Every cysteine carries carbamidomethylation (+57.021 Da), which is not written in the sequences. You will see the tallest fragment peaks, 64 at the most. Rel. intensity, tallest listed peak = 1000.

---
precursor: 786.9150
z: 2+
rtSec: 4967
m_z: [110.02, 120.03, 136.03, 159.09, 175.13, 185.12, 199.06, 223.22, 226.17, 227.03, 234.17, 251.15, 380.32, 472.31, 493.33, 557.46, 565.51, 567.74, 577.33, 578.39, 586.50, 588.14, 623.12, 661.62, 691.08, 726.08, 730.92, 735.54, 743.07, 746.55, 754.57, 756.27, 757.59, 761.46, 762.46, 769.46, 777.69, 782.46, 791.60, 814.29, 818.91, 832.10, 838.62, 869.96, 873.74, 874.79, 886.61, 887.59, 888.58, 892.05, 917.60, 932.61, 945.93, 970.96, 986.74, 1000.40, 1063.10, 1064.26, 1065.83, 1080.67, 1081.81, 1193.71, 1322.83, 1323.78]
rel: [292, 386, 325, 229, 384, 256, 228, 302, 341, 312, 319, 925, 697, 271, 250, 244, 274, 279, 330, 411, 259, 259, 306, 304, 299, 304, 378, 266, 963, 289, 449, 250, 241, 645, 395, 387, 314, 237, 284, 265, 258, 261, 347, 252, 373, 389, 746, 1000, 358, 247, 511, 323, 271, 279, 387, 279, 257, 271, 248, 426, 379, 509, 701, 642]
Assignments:
175.13 y1 +R
761.46 y5
917.60 y7 +GV
1080.67 y8 +Y
1193.71 y9 +L
1322.83 y10 +E
251.15 b2 +LH
380.32 b3 +E
493.33 b4 +L
223.22 a2
110.02 Imm-H
120.03 Imm-F
136.03 Imm-Y
762.46 y5 isotope
1323.78 y10 isotope
Sequence: LHELYGVLYYFR
Match probability: 99%
Other contenders: none
Formula: C78H109N17O18 | Explained intensity: 31% | Bond coverage: 6 of 11 | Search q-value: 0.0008 | Measured neutral mass: 1571.815 Da | Residues the ladder does not order: L1-H2, G6-V7, L8-F11

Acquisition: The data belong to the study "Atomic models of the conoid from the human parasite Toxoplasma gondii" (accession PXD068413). Species of origin: Toxoplasma gondii. The digesting enzyme was trypsin. Instrument | Orbitrap Eclipse. Fragments were measured at unit resolution, so match them within 0.5 m/z.